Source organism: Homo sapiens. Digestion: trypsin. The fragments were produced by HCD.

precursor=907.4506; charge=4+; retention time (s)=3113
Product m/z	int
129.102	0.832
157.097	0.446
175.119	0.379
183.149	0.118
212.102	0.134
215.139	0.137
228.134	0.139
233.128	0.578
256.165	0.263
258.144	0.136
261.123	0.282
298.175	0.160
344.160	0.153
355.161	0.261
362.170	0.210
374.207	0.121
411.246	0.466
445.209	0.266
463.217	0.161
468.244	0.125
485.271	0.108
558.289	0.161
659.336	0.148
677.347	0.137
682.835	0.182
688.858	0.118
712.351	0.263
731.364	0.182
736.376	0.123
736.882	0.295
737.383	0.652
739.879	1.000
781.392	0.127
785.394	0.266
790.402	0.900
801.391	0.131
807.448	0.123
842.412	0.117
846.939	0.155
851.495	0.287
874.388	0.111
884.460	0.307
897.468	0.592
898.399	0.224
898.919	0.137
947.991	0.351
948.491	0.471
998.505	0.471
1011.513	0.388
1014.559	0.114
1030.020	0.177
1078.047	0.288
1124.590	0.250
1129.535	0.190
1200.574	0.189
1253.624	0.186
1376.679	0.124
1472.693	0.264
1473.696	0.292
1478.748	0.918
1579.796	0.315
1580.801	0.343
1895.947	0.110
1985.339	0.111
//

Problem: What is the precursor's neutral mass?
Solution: It is 3625.773 Da, since (m/z − 1.00728) × 4 gives that value.

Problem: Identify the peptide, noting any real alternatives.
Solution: [Carbamyl]-IVQTYHVNMAGTNPYTTITPQEINGKWDHVR
Est. probability: 0.99
Not ruled out: none found

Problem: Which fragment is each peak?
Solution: 129.102 a1+; 157.097 b1+; 175.119 y1+; 212.102 int. NP; 215.139 int. TI; 228.134 int. VQ; 233.128 int. PY-CO; 256.165 b2+; 261.123 int. PY; 344.160 int. PYT-H2O; 355.161 int. PQE; 362.170 int. PYT; 411.246 y3+; 463.217 int. PYTT; 468.244 b4-NH3+; 485.271 b4+; 677.347 int. PYTTIT; 682.835 y11-NH3++; 712.351 y5+; 731.364 y12-NH3++; 739.879 y12++; 781.392 y13-H2O++; 785.394 b6+; 790.402 y13++; 846.939 y14++; 884.460 b7+; 897.468 y7+; 947.991 y16++; 948.491 y16++ isotope; 998.505 b8+; 1011.513 y8+; 1078.047 y18++; 1124.590 y9+; 1129.535 b9+; 1200.574 b10+; 1472.693 b13+; 1473.696 b13+ isotope; 1478.748 y12+; 1579.796 y13+; 1580.801 y13+ isotope

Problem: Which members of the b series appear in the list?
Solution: b1, b2, b4, b6, b7, b8, b9, b10 and b13.